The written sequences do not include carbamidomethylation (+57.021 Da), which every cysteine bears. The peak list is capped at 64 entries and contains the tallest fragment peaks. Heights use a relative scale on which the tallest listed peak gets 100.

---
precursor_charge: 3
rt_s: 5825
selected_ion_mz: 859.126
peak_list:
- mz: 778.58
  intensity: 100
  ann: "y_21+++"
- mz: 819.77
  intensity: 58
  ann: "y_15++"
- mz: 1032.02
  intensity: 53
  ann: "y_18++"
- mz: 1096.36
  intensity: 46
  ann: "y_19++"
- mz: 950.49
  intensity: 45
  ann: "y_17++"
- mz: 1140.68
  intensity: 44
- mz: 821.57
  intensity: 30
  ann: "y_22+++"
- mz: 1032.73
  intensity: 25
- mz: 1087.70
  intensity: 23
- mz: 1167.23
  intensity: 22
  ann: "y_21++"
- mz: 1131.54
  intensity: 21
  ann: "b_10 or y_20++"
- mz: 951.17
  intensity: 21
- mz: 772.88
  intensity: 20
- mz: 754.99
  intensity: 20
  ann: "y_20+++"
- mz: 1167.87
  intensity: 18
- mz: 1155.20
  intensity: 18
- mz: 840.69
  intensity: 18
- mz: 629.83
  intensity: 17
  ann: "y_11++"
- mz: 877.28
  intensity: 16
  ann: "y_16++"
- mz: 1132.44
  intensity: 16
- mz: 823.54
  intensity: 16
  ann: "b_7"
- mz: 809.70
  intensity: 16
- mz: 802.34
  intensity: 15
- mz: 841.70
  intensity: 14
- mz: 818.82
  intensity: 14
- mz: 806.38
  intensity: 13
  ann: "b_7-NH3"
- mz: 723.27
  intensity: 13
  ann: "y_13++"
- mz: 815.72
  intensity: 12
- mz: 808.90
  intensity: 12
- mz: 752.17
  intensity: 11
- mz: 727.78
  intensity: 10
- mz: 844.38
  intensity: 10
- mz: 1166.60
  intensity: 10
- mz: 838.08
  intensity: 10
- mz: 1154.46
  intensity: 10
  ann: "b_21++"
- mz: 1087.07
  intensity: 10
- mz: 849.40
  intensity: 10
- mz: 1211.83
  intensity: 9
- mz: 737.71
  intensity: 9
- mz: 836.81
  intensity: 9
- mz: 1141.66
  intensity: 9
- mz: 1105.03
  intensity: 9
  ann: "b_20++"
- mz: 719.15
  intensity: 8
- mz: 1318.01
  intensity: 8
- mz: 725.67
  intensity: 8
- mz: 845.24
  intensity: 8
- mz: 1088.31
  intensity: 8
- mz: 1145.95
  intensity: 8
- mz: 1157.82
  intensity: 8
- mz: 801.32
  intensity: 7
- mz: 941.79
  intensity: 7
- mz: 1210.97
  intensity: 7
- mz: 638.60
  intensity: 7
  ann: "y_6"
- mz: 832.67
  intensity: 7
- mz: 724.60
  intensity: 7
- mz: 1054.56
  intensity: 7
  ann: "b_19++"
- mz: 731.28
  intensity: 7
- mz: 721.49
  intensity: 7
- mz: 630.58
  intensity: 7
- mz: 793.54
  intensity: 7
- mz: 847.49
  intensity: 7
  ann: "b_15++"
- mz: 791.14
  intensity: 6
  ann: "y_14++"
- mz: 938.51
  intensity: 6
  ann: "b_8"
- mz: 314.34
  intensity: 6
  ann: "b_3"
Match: IEAAQYFDGK(+8.01)GEIPR(+10.01)EDVATVLK(+8.01) (firm, 99%)
Mods: a heavy SILAC label on K10, a heavy SILAC label on R15 and a heavy SILAC label on K23 | Elemental formula: C96[13C]18H181N21[15N]8O37 | Matched intensity: 51% | Bonds covered: 16 of 22 | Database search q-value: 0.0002 | Organism: Staphylococcus aureus | Stretches of unproven order: G11-E12, I13-R15, E16-D17, V18-A19, L22-K23

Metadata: The analysed material came from Staphylococcus aureus subsp. aureus str. Newman. Protease used: trypsin. Tandem mass spectra were obtained by CID. Expect fragment mass errors of up to 0.5 m/z.